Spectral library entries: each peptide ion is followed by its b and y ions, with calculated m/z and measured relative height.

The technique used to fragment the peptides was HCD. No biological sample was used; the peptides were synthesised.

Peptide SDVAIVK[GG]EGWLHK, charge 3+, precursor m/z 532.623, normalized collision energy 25
{147.113, 70} y1 / {203.066, 240} b2 / {302.135, 240} b3 / {373.172, 100} b4
{397.256, 30} y3 / {486.256, 40} b5 / {506.272, 160} y7++ / {507.267, 30} b9++
{555.806, 320} y8++ / {583.335, 30} y4 / {612.348, 420} y9++ / {640.357, 90} y5
{647.867, 999} y10++ / {697.401, 609} y11++ / {725.378, 10} b12++ / {754.915, 110} y12++
{769.399, 80} y6 / {1011.537, 70} y7 / {1110.605, 40} y8

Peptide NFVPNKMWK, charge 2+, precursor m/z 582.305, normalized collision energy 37
{147.113, 180} y1 / {262.119, 989} b2 / {333.192, 280} y2 / {361.187, 410} b3
{451.749, 30} y7++ / {464.233, 290} y3 / {509.252, 10} b8++ / {592.328, 150} y4
{706.370, 140} y5 / {803.423, 999} y6 / {831.418, 30} b7 / {902.492, 180} y7
{1049.560, 10} y8

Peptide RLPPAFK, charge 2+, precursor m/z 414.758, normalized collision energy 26
{147.113, 519} y1 / {232.653, 80} b4++ / {268.171, 20} b5++ / {270.192, 110} b2
{294.181, 330} y2 / {365.218, 30} y3 / {367.245, 40} b3 / {462.271, 50} y4
{464.298, 20} b4 / {535.335, 999} b5 / {559.324, 140} y5 / {672.408, 20} y6
{682.404, 659} b6

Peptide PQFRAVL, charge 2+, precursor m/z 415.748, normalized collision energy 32
{132.102, 200} y1 / {226.119, 130} b2 / {265.148, 90} b4++ / {300.666, 120} b5++
{302.207, 40} y3 / {350.200, 120} b6++ / {458.309, 60} y4 / {529.288, 70} b4
{600.325, 110} b5 / {605.377, 719} y5 / {699.394, 100} b6 / {733.436, 999} y6

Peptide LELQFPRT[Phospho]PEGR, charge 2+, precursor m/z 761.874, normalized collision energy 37
{175.119, 220} y1 / {232.140, 669} y2 / {243.134, 569} b2 / {356.218, 150} b3
{446.705, 50} y7++ / {458.236, 999} y4 / {484.277, 80} b4 / {520.240, 50} y8++
{631.345, 80} b5 / {884.499, 100} b7

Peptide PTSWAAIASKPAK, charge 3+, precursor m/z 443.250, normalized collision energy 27
{147.113, 60} y1 / {199.108, 90} b2 / {218.150, 20} y2 / {265.668, 40} y5++
{286.140, 40} b3 / {301.187, 170} y6++ / {315.203, 380} y3 / {357.729, 130} y7++
{393.248, 40} y8++ / {428.766, 40} y9++ / {472.219, 60} b4 / {521.806, 70} y10++
{530.330, 370} y5 / {543.256, 260} b5 / {565.322, 180} y11++ / {601.367, 999} y6
{614.293, 559} b6 / {615.846, 190} y12++ / {714.451, 290} y7 / {727.377, 60} b7
{785.488, 160} y8 / {856.525, 120} y9 / {1042.604, 10} y10

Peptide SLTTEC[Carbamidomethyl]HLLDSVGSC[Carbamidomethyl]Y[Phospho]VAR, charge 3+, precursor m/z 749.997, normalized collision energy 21
{175.119, 50} y1 / {201.123, 180} b2 / {246.156, 30} y2 / {302.171, 50} b3
{345.224, 20} y3 / {374.646, 60} y5++ / {418.162, 130} y6++ / {446.673, 310} y7++
{471.721, 10} b8++ / {496.207, 90} y8++ / {528.263, 40} b9++ / {539.723, 70} y9++
{585.777, 70} b10++ / {588.254, 80} y4 / {597.236, 40} y10++ / {629.293, 160} b11++
{653.779, 10} y11++ / {678.827, 70} b12++ / {707.338, 90} b13++ / {748.285, 130} y5
{750.854, 999} b14++ / {835.317, 170} y6 / {858.865, 50} y14++ / {892.338, 819} y7
{923.387, 40} y15++ / {942.435, 30} b8 / {973.910, 140} y16++ / {991.407, 30} y8
{1024.434, 549} y17++ / {1055.519, 70} b9 / {1078.439, 40} y9 / {1170.546, 70} b10
{1193.466, 60} y10 / {1257.578, 80} b11 / {1356.646, 60} b12 / {1413.668, 40} b13

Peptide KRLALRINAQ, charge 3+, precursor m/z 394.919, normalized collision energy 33
{147.076, 569} y1 / {218.114, 40} y2 / {285.203, 30} b2 / {369.758, 170} b6++
{426.301, 50} b7++ / {445.241, 60} y4 / {469.325, 170} b4 / {483.322, 999} b8++
{518.841, 380} b9++

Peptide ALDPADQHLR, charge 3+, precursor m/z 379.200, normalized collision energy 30
{175.119, 180} y1 / {185.128, 240} b2 / {277.164, 20} y4++ / {288.203, 130} y2
{300.155, 60} b3 / {334.677, 70} y5++ / {370.196, 180} y6++ / {418.722, 999} y7++
{425.262, 180} y3 / {476.236, 110} y8++ / {553.320, 310} y4 / {668.347, 529} y5
{739.385, 589} y6 / {836.437, 60} y7

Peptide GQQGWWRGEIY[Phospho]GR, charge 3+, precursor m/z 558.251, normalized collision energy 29
{175.119, 10} y1 / {186.087, 250} b2 / {232.140, 10} y2 / {294.631, 10} y4++
{314.146, 30} b3 / {371.167, 10} b4 / {465.713, 120} y7++ / {475.170, 60} y3
{558.753, 410} y8++ / {588.254, 70} y4 / {651.793, 200} y9++ / {680.303, 999} y10++
{744.333, 280} y11++ / {774.318, 80} y6

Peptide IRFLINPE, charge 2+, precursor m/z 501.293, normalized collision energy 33
{148.060, 20} y1 / {245.113, 999} y2 / {270.192, 40} b2 / {359.156, 20} y3
{417.261, 30} b3 / {530.345, 220} b4 / {643.429, 250} b5 / {757.472, 809} b6

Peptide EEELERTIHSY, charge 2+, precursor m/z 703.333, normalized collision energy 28
{182.081, 90} y1 / {259.092, 140} b2 / {269.113, 330} y2 / {406.172, 460} y3
{444.209, 30} b7++ / {500.751, 30} b8++ / {509.769, 50} y8++ / {519.256, 30} y4
{569.280, 999} b9++ / {574.291, 160} y9++ / {612.796, 729} b10++ / {620.304, 40} y5
{638.812, 100} y10++ / {776.405, 90} y6 / {786.363, 50} b6 / {887.411, 120} b7
{905.448, 110} y7 / {1000.495, 619} b8 / {1018.532, 80} y8 / {1137.553, 160} b9
{1147.574, 100} y9